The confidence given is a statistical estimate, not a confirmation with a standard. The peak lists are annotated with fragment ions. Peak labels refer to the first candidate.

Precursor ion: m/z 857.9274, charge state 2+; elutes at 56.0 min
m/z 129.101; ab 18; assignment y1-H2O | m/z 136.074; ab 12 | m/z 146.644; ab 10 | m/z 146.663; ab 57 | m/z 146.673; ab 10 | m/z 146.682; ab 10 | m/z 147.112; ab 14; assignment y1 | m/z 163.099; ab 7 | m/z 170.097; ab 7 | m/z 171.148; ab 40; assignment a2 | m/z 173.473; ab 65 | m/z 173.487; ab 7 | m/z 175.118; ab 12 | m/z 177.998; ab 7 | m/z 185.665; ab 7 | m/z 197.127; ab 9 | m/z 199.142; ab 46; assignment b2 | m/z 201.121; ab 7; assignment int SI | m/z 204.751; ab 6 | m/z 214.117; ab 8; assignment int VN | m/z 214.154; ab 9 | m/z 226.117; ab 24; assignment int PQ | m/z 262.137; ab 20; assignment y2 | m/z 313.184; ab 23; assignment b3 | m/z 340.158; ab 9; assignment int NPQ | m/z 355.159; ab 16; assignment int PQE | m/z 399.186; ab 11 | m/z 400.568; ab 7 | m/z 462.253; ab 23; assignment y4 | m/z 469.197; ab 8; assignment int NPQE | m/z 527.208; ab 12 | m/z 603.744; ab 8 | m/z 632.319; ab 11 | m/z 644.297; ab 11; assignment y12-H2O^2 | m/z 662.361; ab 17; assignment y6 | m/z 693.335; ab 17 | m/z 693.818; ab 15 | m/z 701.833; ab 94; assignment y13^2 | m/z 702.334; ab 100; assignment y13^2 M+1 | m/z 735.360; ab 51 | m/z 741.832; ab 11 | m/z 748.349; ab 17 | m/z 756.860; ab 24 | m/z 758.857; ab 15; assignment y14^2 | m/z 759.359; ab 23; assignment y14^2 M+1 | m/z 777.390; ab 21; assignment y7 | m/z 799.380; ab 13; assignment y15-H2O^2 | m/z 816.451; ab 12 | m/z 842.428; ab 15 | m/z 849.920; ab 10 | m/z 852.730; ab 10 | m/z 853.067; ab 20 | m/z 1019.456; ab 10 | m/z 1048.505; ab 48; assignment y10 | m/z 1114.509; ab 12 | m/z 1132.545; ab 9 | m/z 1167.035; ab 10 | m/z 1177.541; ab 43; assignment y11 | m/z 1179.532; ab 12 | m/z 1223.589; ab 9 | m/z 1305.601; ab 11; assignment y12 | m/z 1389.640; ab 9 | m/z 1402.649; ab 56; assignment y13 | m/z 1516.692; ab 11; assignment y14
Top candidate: VVNPQEGDVDSISIDK
Confidence: confident
Not ruled out: none found
Formula: C72H119N19O29; Monoisotopic mass: 1713.8421 Da; Cleavages seen: 10 of 15; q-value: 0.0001; Observed mass: 1713.840 Da; Residues the ladder does not order: G7-V9, S11-I12, S13-I14

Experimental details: Species sampled: Labeo rohita. Experimental condition: material: intestine tissue; treatment: vehicle (PBS injection); time: 48 hours post infection. Protease used: trypsin. The mass spectrometer used was Orbitrap Fusion, with HCD as the fragmentation method.